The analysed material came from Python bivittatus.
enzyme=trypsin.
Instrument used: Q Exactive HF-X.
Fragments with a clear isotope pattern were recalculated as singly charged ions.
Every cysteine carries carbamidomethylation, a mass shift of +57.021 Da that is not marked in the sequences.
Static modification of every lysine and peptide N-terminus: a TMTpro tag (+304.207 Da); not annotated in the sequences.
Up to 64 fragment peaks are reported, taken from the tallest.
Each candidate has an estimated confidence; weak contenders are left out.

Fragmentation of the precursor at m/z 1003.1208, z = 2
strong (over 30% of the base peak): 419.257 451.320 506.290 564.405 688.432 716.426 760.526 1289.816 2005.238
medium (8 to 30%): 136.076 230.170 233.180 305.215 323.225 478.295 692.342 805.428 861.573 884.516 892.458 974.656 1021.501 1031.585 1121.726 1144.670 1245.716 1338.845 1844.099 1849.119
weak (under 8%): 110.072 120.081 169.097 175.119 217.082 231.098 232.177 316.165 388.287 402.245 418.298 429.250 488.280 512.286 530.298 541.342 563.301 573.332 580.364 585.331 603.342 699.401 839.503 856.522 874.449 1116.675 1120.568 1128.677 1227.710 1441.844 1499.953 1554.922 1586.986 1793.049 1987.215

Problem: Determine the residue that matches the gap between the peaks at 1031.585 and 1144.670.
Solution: The interval measures 113.085 and matches leucine or isoleucine (L/I), residue mass 113.084.

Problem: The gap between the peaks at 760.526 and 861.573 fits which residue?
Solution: The peaks are 101.047 apart, matching threonine (T) with residue mass 101.048.

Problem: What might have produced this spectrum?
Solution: {"NSPIPAFLTPVLK": "99%"}

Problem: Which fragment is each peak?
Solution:
| m/z | ion |
|---|---|
| 120.08 | imm F |
| 169.10 | internal PA |
| 305.22 | tag ion |
| 316.17 | internal PAF |
| 419.26 | b1 |
| 429.25 | internal IPAF |
| 451.32 | y1 |
| 478.30 | a2 |
| 488.28 | b2-18 |
| 506.29 | b2 |
| 530.30 | internal PAFLT |
| 564.41 | y2 |
| 585.33 | b3-18 |
| 603.34 | b3 |
| 688.43 | a4 |
| 699.40 | b4-17 |
| 716.43 | b4 |
| 760.53 | y4 |
| 856.52 | a6 |
| 861.57 | y5 |
| 884.52 | b6 |
| 974.66 | y6 |
| 1031.59 | b7 |
| 1116.68 | a8 |
| 1121.73 | y7 |
| 1144.67 | b8 |
| 1227.71 | b9-18 |
| 1245.72 | b9 |
| 1289.82 | y9 |
| 1441.84 | b11 |
| 1499.95 | y11 |
| 1554.92 | b12 |
| 1586.99 | y12 |
| 2005.24 | parent |

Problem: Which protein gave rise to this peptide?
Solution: Huntingtin (HTT, A0A9F5J5A1), residues 2254 to 2266.